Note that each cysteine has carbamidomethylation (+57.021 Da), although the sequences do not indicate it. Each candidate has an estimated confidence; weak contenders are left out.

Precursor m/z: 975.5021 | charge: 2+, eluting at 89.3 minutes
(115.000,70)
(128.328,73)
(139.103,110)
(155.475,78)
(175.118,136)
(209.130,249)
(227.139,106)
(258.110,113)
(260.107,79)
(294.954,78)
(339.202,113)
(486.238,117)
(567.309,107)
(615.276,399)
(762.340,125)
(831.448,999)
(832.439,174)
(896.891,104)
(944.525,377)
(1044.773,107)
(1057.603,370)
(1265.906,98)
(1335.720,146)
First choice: [Acetyl]-LAMQEFMILPVGAANFR
Reliability: 0.90
Modified residues: acetylation on the N-terminus; Elemental formula: C89H140N22O23S2; Explained intensity: 72%; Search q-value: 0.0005; From protein: Alpha-enolase (ENO1, P06733); Species: Homo sapiens; Neutral mass: 1948.990 Da
Fragment annotation: 831.448 [y8] | 615.276 [b5] | 944.525 [y9] | 1057.603 [y10] | 209.130 [b2-H2O] | 1335.720 [y12] | 175.118 [y1] | 762.340 [b6] | 486.238 [b4] | 227.139 [b2] | 260.107 [int(MQ)]

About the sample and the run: Species: Homo sapiens. The sample: run type: fraction series; material: kidney cortex biopsy, pooled; fraction: gel slice 14. Protease: trypsin. Acquisition was done on Q Exactive HF.